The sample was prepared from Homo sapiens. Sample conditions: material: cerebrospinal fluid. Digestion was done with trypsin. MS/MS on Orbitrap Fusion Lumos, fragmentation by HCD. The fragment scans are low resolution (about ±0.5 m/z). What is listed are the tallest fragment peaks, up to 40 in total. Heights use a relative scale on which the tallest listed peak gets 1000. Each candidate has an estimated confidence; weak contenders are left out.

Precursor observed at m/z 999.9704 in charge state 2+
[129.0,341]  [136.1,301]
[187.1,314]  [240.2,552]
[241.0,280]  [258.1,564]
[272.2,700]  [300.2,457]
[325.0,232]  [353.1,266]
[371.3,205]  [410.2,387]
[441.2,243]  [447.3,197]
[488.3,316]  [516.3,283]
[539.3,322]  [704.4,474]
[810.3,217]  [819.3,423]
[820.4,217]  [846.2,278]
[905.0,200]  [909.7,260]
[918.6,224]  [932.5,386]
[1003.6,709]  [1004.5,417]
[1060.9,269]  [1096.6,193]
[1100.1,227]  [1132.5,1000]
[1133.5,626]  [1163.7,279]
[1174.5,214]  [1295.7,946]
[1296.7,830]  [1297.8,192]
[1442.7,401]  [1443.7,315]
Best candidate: EQLGEFYEALDCLCIPR
Est. probability: 0.99
Monoisotopic mass: 1997.9227 Da
Precursor mass error: +1.8 ppm
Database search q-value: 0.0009
Protein's organism: Homo sapiens
Peak annotations:
136.1 → Y immonium
240.2 → b2-18
258.1 → b2
272.2 → y2
353.1 → b3-18
371.3 → b3
410.2 → b4-18
488.3 → y4
539.3 → b5-18
704.4 → y6 or b6
819.3 → y7
820.4 → y7 M+1
932.5 → y8
1003.6 → y9
1004.5 → y9 M+1
1132.5 → y10
1133.5 → y10 M+1
1163.7 → b10-17
1295.7 → y11
1296.7 → y11 M+1
1442.7 → y12
1443.7 → y12 M+1